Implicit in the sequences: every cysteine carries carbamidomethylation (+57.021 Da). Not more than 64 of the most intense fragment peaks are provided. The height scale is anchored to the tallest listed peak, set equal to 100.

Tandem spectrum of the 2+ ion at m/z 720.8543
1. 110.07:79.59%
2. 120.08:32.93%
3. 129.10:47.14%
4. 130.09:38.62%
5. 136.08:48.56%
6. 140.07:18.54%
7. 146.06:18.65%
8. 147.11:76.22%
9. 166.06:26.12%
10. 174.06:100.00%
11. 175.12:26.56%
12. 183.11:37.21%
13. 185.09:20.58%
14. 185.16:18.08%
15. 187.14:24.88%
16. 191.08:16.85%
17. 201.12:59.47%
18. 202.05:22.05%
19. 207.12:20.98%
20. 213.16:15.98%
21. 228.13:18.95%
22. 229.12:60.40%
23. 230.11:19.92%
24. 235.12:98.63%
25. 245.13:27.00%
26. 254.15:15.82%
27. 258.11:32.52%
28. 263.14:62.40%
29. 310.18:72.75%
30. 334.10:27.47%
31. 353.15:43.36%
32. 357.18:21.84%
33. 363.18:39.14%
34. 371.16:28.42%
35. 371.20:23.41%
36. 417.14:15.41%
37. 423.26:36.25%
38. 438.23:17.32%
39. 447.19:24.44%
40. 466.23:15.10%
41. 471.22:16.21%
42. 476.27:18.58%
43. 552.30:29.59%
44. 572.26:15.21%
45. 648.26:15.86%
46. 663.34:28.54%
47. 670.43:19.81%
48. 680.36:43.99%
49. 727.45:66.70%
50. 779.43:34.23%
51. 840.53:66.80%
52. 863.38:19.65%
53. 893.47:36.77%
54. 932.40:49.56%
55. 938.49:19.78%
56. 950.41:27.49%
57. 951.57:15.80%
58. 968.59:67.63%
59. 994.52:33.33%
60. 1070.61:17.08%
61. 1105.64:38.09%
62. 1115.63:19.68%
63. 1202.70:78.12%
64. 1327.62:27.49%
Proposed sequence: IDW[+31.9898]TNVQELYK
Estimated probability: 0.90
PTMs: dioxidation on W3
Molecular formula: C65H97N15O22
Cleavages seen: 10 of 10
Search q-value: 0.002
Observed mass: 1439.694 Da
Stretches of unproven order: none
Ions assigned:
y1-18	129.10
y1-17	130.09
immonium Y	136.08
y1	147.11
a2	201.12
b2	229.12
y2	310.18
internal VQE	357.18
y3	423.26
y7-18(2+)	438.23
b3	447.19
internal NVQE	471.22
y4	552.30
y5-17	663.34
y5	680.36
y6	779.43
y7	893.47
y8	994.52
y10	1327.62

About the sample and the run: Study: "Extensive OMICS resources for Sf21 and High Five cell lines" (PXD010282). The study's record names Spodoptera frugiperda and Trichoplusia ni. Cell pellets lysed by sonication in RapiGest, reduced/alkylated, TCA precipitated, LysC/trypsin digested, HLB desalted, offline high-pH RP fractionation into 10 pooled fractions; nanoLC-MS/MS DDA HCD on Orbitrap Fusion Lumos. Sample details: strain: Sf21; material: cells; extract: tryptic peptides, high pH reversed-phase prefractionated; method: MaxQuant Andromeda peak list, HCD FTMS. The digest was prepared with trypsin. Fragment peaks have been charge-reduced to 1+ wherever their charge could be determined.